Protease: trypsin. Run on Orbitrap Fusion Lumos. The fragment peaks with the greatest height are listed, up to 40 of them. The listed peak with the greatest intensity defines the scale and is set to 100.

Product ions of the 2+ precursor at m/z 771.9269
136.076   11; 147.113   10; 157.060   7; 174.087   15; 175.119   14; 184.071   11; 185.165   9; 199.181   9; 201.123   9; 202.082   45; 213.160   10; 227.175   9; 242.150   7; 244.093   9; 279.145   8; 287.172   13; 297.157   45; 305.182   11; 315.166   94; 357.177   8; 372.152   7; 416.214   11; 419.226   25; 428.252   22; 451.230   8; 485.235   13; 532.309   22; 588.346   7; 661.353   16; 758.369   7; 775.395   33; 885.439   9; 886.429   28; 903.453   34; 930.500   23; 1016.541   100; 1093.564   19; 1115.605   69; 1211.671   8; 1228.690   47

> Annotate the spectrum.
147.113 is y1 | 174.087 is a2 | 184.071 is b2-H2O | 185.165 is int(IV-CO) | 199.181 is int(II-CO) | 201.123 is y2-NH3 | 202.082 is b2 | 213.160 is int(IV) | 227.175 is int(II) | 242.150 is int(LQ) | 244.093 is int(NE) | 287.172 is a3 | 297.157 is b3-H2O | 305.182 is y3 | 315.166 is b3 | 357.177 is int(NEL) | 372.152 is int(QNE) | 419.226 is y4 | 428.252 is b4 | 485.235 is int(LQNE) | 532.309 is y5 | 661.353 is y6 | 758.369 is y7-NH3 | 775.395 is y7 | 885.439 is y8-H2O | 886.429 is y8-NH3 | 903.453 is y8 | 1016.541 is y9 | 1115.605 is y10 | 1211.671 is y11-NH3 | 1228.690 is y11

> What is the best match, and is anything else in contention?
NSIIVLQNELNSAK
Reliability: confident

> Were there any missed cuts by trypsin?
Missed cleavages: none.

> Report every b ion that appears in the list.
b2, b3 and b4.

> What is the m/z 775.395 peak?
The peak at m/z 775.395 is the ion y7, which here means the last 7 residues (NELNSAK), charge 1+.